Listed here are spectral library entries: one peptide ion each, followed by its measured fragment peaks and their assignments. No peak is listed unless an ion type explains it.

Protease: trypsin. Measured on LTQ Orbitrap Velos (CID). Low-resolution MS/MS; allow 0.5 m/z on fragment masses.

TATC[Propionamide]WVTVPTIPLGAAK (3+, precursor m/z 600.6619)
434.3 100 y(9)++
448.0 5 b(4)+
458.2 58 b(8)-H2O++
467.1 9 b(8)++
556.3 31 y(6)+
614.0 9 b(11)-H2O++
669.5 5 y(7)+
733.4 9 b(6)+
770.5 6 y(8)+
783.0 8 b(15)-H2O++
816.4 24 b(7)-H2O+
867.6 70 y(9)+
868.7 16 y(9)+ 13C
933.5 31 b(8)+
934.4 5 b(8)+ 13C
Certainty: secure

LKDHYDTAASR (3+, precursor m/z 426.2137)
262.2 8 y(2)+
329.2 14 b(5)++ or a(3)+
333.2 34 y(3)+
386.8 56 b(6)++
404.5 100 y(4)+
405.4 16 y(4)+ 13C
472.6 20 b(8)++
494.3 16 b(4)+
505.3 32 y(5)+
518.4 58 y(9)++
582.5 47 y(10)++
620.2 19 y(6)+
Certainty: secure

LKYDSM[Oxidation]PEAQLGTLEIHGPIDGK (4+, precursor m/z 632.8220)
490.9 11 b(8)++
526.4 11 b(9)++
590.6 36 y(11)++
592.5 66 y(17)+++
610.0 10 y(12)-H2O++
619.0 100 y(12)++
646.7 11 b(11)++
675.6 51 y(13)++ or b(12)++
739.6 24 y(14)++
754.4 22 b(6)+
755.4 11 b(6)+ 13C
763.3 16 y(21)+++
775.2 37 y(15)++
888.2 36 y(17)++
980.6 3 b(8)+
1051.5 6 b(9)+
1052.6 4 b(9)+ 13C
Certainty: secure

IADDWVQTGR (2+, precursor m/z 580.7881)
185.0 10 b(2)+
232.1 8 y(2)+
300.1 13 b(3)+
333.2 35 y(3)+
415.2 26 b(4)+
416.2 4 b(4)+ 13C
443.2 6 y(4)-H2O+
461.2 96 y(4)+
462.2 10 y(4)+ 13C
524.3 10 y(9)++
542.3 3 y(5)-H2O+
560.3 92 y(5)+
561.4 16 y(5)+ 13C
571.9 100 prec-H2O++
601.3 29 b(5)+
602.3 6 b(5)+ 13C
682.2 6 b(6)-H2O+
683.3 3 b(6)-H2O+ 13C
700.3 45 b(6)+
701.3 12 b(6)+ 13C
746.4 43 y(6)+
747.4 13 y(6)+ 13C
811.3 3 b(7)-NH3+
828.4 23 b(7)+
829.4 6 b(7)+ 13C
861.4 28 y(7)+
862.4 10 y(7)+ 13C
911.5 4 b(8)-H2O+
929.5 5 b(8)+
976.4 93 y(8)+
977.4 32 y(8)+ 13C
1047.5 19 y(9)+
1048.4 8 y(9)+ 13C
Certainty: secure